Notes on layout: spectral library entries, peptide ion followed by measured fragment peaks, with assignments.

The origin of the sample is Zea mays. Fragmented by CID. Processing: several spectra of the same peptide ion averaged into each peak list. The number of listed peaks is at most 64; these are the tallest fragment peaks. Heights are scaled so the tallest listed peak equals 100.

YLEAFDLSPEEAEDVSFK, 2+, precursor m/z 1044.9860
pic 277.150 / 21 (b2)
pic 328.180 / 30
pic 381.207 / 26 (y3)
pic 406.187 / 33 (b3)
pic 427.247 / 32
pic 477.227 / 45 (b4)
pic 491.258 / 41
pic 510.283 / 38
pic 528.294 / 34
pic 595.300 / 20 (y5)
pic 596.297 / 26 (a5)
pic 609.352 / 80
pic 624.292 / 48 (b5)
pic 627.360 / 27
pic 663.288 / 17
pic 705.337 / 18
pic 739.318 / 62 (b6)
pic 755.420 / 31
pic 795.373 / 22 (y7)
pic 808.339 / 12
pic 824.416 / 26 (a7)
pic 826.347 / 15
pic 842.451 / 31
pic 852.401 / 70 (b7)
pic 861.435 / 23
pic 882.423 / 18
pic 895.473 / 28
pic 906.903 / 27 (y16++)
pic 913.484 / 22
pic 921.421 / 23 (b8-H2O)
pic 939.435 / 50 (b8)
pic 1036.479 / 19 (b9)
pic 1036.991 / 33
pic 1150.514 / 100 (y10)
pic 1178.539 / 30
pic 1237.542 / 61 (y11)
pic 1249.578 / 16
pic 1336.603 / 23
pic 1350.624 / 18 (y12)
pic 1465.662 / 18 (y13)
Reliability: 0.99